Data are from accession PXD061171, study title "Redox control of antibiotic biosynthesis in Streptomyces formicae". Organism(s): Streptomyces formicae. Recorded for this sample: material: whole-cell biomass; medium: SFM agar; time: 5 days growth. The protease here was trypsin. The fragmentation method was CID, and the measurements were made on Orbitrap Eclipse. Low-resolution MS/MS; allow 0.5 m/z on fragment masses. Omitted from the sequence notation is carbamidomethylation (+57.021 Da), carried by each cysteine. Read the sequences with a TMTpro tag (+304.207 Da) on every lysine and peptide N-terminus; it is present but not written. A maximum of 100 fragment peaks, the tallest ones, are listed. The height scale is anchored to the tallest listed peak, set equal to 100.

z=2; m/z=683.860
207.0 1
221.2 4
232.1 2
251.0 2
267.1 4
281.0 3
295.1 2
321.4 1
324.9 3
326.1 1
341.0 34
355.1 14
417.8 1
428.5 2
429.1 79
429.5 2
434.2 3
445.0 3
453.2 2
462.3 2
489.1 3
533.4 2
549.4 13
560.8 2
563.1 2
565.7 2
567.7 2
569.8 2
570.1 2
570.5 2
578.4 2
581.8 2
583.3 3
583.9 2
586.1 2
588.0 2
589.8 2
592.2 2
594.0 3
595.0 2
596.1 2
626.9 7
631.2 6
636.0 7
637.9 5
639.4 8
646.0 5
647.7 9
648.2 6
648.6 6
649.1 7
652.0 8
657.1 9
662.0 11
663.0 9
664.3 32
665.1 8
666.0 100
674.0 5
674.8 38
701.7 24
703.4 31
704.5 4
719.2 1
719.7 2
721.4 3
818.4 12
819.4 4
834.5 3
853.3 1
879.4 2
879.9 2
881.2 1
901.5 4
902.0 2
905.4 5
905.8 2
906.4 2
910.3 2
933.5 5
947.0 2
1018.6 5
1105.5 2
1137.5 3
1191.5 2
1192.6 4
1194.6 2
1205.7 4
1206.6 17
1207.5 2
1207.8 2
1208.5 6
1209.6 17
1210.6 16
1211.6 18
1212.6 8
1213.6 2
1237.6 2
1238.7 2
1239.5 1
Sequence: EDDGLALSSR
Estimated confidence: 99%
Intensity explained: 23%; Bonds covered: 9 of 9; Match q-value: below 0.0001; Source protein: Pantothenate synthetase (panC, A0A291QDH1); Order not fixed by the main ion series: none
Explained peaks:
y5+: 533.4
y7+: 703.4
y8+: 818.4
y9+: 933.5
b1+: 434.2
b2+: 549.4
b3+: 664.3
b4+: 721.4
b5+: 834.5
b6+: 905.4
b7+: 1018.6
b8+: 1105.5
b9+: 1192.6
precursor-H2O++: 674.8
y7+ iso1: 704.5
y8+ iso1: 819.4